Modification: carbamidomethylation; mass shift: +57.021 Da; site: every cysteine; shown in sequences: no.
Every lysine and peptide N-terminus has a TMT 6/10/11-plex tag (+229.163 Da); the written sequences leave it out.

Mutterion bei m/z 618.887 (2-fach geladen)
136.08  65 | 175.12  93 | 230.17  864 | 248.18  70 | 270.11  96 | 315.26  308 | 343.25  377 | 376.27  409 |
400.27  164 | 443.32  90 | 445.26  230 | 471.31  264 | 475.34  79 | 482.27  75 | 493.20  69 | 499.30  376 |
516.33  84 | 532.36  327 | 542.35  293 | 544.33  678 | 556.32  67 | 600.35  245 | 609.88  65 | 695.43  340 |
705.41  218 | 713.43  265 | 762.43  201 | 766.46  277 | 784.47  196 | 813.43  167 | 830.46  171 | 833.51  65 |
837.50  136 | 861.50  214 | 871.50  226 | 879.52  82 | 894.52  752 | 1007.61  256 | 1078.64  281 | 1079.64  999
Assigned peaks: y1 +K (376.27) | y2 +V (475.34) | y3 +G (532.36) | y4 +Y (695.43) | y5 +A (766.46) | y6 +A (837.50) | y7 +G (894.52) | b1 +I (343.25) | b2 +G (400.27) | b3 +A (471.31) | b4 +A (542.35) | b5 +Y (705.41) | b6 +G (762.43) | b7 +V (861.50) | a1 (315.26) | a3 (443.32) | a7 (833.51) | precursor-H2O(2+) (609.88) | imm Y (136.08) | whole tag (230.17)
Call: IGAAYGVK, 0.99
Modifications: only the fixed ones
Calculated monoisotopic mass: 1235.7644 Da
Bonds covered: 7 of 7
Organism: Chaetomium thermophilum
Order not shown by the fragments: none

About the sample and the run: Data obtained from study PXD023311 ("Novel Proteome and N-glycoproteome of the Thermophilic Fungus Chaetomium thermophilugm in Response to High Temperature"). Sampled organism(s): Thermochaetoides thermophila. Sample details: strain: CGMCC 3.17990; material: mycelium; medium: CCM medium; time: 3 days growth; temperature: 30, 50 and 55 °C mixed in one TMT set; fraction: 5. Cleaved with trypsin. The instrument was Q Exactive Plus, and the fragmentation method was HCD.